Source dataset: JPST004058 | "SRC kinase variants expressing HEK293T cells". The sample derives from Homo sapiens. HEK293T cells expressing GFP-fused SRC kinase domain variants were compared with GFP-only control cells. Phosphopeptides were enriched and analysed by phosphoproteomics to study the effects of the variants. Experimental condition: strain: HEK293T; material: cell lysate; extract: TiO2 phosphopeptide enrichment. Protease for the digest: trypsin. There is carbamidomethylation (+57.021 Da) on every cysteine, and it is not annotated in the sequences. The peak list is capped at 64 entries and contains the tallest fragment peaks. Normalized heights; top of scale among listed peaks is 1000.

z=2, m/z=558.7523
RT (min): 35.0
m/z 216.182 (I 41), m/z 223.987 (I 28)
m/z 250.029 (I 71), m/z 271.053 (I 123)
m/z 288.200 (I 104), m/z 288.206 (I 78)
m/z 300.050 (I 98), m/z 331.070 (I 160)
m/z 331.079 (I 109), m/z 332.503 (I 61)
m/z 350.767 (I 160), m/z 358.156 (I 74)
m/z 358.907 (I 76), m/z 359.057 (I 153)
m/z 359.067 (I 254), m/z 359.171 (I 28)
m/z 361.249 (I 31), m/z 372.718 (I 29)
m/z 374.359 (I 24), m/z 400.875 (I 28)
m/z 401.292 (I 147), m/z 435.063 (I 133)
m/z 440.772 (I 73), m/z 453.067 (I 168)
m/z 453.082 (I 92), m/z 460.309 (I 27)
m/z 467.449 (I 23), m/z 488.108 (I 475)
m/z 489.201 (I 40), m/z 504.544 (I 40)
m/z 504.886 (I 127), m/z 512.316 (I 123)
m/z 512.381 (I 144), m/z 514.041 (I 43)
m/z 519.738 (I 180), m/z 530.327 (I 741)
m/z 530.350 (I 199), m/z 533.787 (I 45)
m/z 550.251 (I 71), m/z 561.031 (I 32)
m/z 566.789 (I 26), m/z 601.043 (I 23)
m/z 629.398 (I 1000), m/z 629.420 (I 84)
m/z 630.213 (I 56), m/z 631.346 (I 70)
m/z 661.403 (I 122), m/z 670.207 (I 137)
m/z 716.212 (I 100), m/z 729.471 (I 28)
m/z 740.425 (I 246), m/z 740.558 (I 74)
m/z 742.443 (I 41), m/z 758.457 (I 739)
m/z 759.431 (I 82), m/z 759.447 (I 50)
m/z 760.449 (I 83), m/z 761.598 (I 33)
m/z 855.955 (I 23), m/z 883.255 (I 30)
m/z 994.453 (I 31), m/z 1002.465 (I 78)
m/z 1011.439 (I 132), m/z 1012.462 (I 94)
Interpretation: DY(ph)EVELLR [very high]
PTMs: phosphorylation on Y2; Formula: C46H74N11O19P; Matched intensity: 42%; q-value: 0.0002; From protein: Nucleolar transcription factor 1 (UBTF, P17480); Precursor neutral mass: 1115.490 Da
Interpreted peaks:
y2: 288.200
a2: 331.070
b2: 359.067
y3: 401.292
b3: 488.108
y4-H2O: 512.316
y4: 530.327
y5: 629.398
b5: 716.212
y6-H2O: 740.425